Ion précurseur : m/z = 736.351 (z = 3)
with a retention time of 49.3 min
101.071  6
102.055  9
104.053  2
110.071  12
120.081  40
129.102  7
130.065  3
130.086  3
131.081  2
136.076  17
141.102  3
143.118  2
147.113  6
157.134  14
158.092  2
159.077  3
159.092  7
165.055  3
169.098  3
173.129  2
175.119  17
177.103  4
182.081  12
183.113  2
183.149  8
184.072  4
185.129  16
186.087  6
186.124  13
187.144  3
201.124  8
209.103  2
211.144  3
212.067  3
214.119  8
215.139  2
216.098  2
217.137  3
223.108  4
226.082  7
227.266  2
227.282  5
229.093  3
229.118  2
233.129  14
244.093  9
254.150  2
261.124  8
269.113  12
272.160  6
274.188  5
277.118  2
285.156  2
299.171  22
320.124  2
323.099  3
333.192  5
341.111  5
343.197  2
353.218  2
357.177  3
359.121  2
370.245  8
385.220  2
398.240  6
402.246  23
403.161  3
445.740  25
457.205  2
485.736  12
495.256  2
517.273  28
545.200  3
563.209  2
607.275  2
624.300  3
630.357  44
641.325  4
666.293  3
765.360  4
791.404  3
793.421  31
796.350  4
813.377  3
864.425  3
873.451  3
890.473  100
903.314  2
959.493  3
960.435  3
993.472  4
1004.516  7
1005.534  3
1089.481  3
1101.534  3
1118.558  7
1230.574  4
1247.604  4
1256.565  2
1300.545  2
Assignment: IANVNEDGFENNPYLDQVR
Confidence in the match: 0.99
Modifications: none
Calculated mass: 2206.0291 Da
Intensity explained: 74%
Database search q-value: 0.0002
Neutral mass: 2206.031 Da
Peptide ends: one end was not made by the enzyme
Residues whose order the peaks leave open: I1-A2, N5-E6, D7-G8
Fragment matches:
101.071,imm. Q
102.055,imm. E
120.081,imm. F
136.076,imm. Y
157.134,a2
158.092,y1-NH3
175.119,y1
185.129,b2
186.087,AN internal
186.124,NV-CO internal
201.124,LD-CO internal
214.119,NV internal
216.098,NE-CO internal
226.082,NE-H2O internal
229.093,NN internal
229.118,LD internal
233.129,PY-CO internal
244.093,NE internal
261.124,PY internal
274.188,y2
277.118,FE internal
285.156,ANV internal
299.171,b3
320.124,DGF internal
341.111,NED-H2O internal
357.177,LDQ internal
359.121,NED internal
370.245,a4
385.220,y3-NH3
398.240,b4
402.246,y3
445.740,y7 2+
457.205,NVNE internal
495.256,b5-NH3
517.273,y4
624.300,y10 2+
630.357,y5
641.325,b6
793.421,y6
796.350,b8-NH3
813.377,b8
873.451,y7-NH3
890.473,y7
960.435,b9
1004.516,y8
1089.481,b10
1101.534,y9-NH3
1118.558,y9
1230.574,y10-NH3
1247.604,y10
1300.545,b12-NH3

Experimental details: Proteins were cut into peptides with trypsin. The experiment used HCD for fragmentation.